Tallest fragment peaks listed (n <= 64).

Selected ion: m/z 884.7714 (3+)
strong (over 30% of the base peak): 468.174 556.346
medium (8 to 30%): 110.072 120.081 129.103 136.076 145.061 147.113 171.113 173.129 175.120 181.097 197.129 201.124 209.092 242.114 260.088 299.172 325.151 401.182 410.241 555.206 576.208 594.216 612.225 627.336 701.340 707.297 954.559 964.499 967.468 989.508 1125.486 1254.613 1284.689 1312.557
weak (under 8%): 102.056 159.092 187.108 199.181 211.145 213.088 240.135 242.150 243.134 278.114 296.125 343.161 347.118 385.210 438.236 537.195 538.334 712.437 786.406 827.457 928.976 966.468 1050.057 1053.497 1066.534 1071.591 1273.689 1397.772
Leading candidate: [-17.0265]-QPSGDSGLAAETSAISQDLEGVPPSKK
Certainty: almost certain, 99%
Mods: cyclisation to pyroglutamate on the N-terminus; Molecular formula: C112H182N30O44; Cleavages seen: 12 of 26; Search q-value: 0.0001; From protein: B-cell CLL/lymphoma 7 protein family member A (BCL7A, Q4VC05); Protein positions: 171-197; Residues the ladder does not order: Q1-P2, G4-D5, A9-A14, S16-D18, L19-E20, G21-V22, P23-K26
Interpreted peaks: 102.056 Imm-E; 129.103 y1-H2O; 145.061 SG internal; 147.113 y1; 171.113 GL internal; 173.129 IS-CO internal; 181.097 a2; 197.129 VP internal; 201.124 IS internal; 209.092 b2; 242.114 PSG internal; 242.150 GLA internal; 243.134 LE internal; 260.088 SGD internal; 278.114 b3-H2O; 296.125 b3; 347.118 SGDS internal; 385.210 LAAE internal; 410.241 PPSK internal; 468.174 b5; 537.195 b6-H2O; 538.334 y5-H2O; 555.206 b6; 556.346 y5; 594.216 b7-H2O; 612.225 b7; 707.297 b8-H2O; 712.437 y7; 786.406 y24^3; 954.559 y9; 964.499 y19^2; 1284.689 y12; 1397.772 y13

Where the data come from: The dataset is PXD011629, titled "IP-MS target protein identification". Digestion protease: trypsin. These are HCD spectra.